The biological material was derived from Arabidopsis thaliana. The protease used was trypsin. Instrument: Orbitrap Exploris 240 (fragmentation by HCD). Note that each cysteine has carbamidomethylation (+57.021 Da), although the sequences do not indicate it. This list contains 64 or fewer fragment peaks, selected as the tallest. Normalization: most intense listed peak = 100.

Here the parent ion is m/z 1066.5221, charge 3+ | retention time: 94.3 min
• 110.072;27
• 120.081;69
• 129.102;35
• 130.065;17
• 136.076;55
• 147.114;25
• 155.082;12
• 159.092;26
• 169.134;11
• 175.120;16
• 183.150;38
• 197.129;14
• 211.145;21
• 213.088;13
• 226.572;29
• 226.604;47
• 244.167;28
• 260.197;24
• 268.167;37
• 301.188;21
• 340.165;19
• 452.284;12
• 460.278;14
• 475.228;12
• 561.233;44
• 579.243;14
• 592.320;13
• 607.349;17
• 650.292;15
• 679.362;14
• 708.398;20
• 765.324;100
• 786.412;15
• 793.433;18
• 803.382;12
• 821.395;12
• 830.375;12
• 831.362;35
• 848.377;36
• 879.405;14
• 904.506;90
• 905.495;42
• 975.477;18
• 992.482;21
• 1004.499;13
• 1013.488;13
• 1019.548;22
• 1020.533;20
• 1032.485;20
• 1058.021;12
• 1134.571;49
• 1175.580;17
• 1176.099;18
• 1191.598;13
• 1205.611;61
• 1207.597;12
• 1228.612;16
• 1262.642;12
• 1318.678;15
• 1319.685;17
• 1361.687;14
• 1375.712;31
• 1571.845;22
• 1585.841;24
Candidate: VGEGNDLYPGGQYFDPLGLADDPVTFAELK
Reliability: 0.90
Modified residues: none; Matched intensity: 55%; Source protein: Chlorophyll a-b binding protein 3, chloroplastic (LHCB3, Q9S7M0); Residues: 181-210; Observed mass: 3196.544 Da
Fragment matches: 904.506 is y8, 120.081 is immonium F, 1205.611 is y11, 136.076 is immonium Y, 1134.571 is y10, 183.150 is int PL-CO, 268.167 is int PLG, 848.377 is b8, 129.102 is a2, 831.362 is b8-NH3, 1375.712 is y13, 147.114 is y1, 260.197 is y2, 1585.841 is y15, 1019.548 is y9, 211.145 is int PL, 708.398 is y6, 340.165 is int PGGQ, 793.433 is y15++, 1175.580 is y22++, 607.349 is y5, 1319.685 is y12 M+1, 650.292 is int PGGQYF, 1318.678 is y12, 679.362 is y13-H2O++, 197.129 is int PV, 460.278 is y4, 213.088 is int DP, 155.082 is int PG, 830.375 is b8-H2O, 169.134 is int PV-CO